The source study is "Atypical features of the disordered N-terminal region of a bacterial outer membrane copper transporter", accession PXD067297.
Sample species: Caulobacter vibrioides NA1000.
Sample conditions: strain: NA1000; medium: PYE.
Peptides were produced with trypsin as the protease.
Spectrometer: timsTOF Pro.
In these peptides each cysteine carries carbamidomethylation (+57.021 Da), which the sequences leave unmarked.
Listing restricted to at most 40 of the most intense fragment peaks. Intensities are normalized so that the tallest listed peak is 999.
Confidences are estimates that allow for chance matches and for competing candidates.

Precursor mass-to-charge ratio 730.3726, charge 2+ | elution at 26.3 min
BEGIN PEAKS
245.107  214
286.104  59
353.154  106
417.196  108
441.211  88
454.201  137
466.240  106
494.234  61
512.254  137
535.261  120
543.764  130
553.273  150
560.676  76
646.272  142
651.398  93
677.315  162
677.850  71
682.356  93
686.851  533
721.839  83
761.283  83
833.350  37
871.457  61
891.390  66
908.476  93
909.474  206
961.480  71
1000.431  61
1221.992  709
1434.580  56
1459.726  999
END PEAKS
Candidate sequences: {"SHQTVPQIGAMYK": "almost certain"}
Monoisotopic mass: 1458.7289 Da; Mass error: +1.2 ppm; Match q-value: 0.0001; Protein: UvrABC system protein B (uvrB, A0A0H3CCA9); Residues: 382-394; Species: Caulobacter vibrioides; Neutral mass: 1458.731 Da; Residues whose order the peaks leave open: H2-Q3, P6-Q7, I8-G9, M11-K13
Assignments:
353.154  b3
441.211  y3
454.201  b4
466.240  internal HQTV
512.254  y4
535.261  b5-18
553.273  b5
677.850  y12-18^2
682.356  y6
686.851  y12^2
1459.726  precursor